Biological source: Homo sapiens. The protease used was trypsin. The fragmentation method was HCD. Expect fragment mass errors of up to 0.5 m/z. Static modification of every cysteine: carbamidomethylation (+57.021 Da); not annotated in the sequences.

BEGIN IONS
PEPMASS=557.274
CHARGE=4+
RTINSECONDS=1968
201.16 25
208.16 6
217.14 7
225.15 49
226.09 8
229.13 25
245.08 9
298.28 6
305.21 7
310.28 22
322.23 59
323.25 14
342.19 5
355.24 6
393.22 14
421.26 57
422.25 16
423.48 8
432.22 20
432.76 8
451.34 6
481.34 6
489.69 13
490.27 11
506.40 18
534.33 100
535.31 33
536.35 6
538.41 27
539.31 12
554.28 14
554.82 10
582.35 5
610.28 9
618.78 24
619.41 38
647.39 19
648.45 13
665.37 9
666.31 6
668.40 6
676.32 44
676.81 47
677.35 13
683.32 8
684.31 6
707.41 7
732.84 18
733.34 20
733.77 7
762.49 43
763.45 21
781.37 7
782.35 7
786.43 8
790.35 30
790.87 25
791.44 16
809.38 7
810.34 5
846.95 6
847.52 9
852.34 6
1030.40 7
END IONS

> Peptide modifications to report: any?
No reportable modification.

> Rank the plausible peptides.
SHPVIIDLDEEDRQQEFR
Confidence: 0.99
Alternative assignments: nothing close

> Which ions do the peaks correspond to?
b2 (225.15), y2-NH3 (305.21), y2 or b3 (322.23), a4 (393.22), b4 (421.26), b4+i (422.25), y6²⁺ (432.22), y3 (451.34), b5 (534.33), b5+i (535.31), y8²⁺ (554.28), y9²⁺ (618.78), b6 (647.39), y10²⁺ (676.32), y5 (707.41), y11²⁺ (732.84), b7 (762.49), b7+i (763.45), y12-H2O²⁺ (781.37), y12²⁺ (790.35), y13²⁺ (846.95)

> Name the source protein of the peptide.
Helicase ARIP4 (RAD54L2, Q9Y4B4), residues 428 to 445.

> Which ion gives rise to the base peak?
Ion: b5. m/z: 534.33. Corresponds to the first 5 residues (SHPVI), charge 1+.

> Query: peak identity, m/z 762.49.
The peak at m/z 762.49 belongs to b7, i.e. the first 7 residues (SHPVIID), charge 1+.

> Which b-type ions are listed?
b2, b4, b5, b6 and b7.